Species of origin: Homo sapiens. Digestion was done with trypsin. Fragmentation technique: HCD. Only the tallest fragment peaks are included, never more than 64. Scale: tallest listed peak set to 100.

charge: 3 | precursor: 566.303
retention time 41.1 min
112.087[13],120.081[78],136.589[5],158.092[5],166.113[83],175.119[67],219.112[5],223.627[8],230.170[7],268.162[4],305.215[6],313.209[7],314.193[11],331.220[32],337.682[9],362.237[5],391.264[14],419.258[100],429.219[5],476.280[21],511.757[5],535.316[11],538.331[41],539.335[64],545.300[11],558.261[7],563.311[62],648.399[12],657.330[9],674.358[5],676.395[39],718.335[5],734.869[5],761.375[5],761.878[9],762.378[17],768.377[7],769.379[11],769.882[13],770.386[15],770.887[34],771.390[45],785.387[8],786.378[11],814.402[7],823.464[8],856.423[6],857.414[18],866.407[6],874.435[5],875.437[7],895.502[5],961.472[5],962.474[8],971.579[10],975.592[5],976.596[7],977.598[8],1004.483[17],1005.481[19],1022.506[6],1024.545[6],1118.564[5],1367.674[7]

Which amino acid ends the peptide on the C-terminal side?
Arginine (R)

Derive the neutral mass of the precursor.
Subtract 1.00728 from the m/z and multiply the result by 3: 1695.887 Da.

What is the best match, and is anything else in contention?
(+304.21)-GNSLFAEVEDRR, 0.99

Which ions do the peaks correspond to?
* 112.087 = immonium R-NH3
* 120.081 = immonium F
* 158.092 = y1-NH3
* 166.113 = y2²⁺
* 175.119 = y1
* 219.112 = int. FA
* 223.627 = y3²⁺
* 305.215 = tag ion
* 313.209 = y2-H2O
* 314.193 = y2-NH3
* 331.220 = y2
* 337.682 = y5²⁺
* 362.237 = b1
* 429.219 = y3-NH3
* 476.280 = b2
* 535.316 = a3
* 545.300 = b3-H2O
* 558.261 = y4-NH3
* 563.311 = b3
* 648.399 = a4
* 657.330 = y5-NH3
* 674.358 = y5
* 676.395 = b4
* 785.387 = y6-H2O
* 786.378 = y6-NH3
* 823.464 = b5
* 856.423 = y7-H2O
* 857.414 = y7-NH3
* 874.435 = y7
* 1004.483 = y8-NH3
* 1005.481 = y8-NH3+i

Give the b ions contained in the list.
b1, b2, b3, b4 and b5.